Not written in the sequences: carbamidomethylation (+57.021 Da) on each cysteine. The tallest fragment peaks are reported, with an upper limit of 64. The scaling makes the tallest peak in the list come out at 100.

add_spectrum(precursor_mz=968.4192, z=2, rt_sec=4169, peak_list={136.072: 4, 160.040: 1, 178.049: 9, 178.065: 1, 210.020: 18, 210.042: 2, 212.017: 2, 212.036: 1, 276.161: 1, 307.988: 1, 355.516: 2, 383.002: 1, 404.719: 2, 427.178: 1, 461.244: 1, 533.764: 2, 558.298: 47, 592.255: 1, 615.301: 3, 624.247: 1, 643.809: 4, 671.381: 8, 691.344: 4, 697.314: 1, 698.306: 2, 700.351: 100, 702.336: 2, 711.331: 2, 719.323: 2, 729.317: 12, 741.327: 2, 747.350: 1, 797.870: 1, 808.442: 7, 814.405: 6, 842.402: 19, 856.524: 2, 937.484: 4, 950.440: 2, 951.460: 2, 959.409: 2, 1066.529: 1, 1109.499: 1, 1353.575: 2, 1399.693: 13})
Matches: {"[Gln->pyro-Glu]-QDDIKDESSEFSSHSNK": 0.90}
Chemical formula: C79H118N22O35
Monoisotopic mass: 1934.8130 Da
Mass error: +5.6 ppm
Explained intensity: 4%
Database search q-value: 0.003
Residues the ladder does not order: Q1-D3, S8-K17
Fragment annotation: 210.04 is b2-17; 698.31 is b6; 741.33 is y13(2+); 797.87 is y14(2+); 959.41 is precursor-18(2+); 1109.50 is y10; 1353.58 is y12

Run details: The study covers Homo sapiens and Mus musculus. Enzyme: trypsin. Spectra from Q Exactive.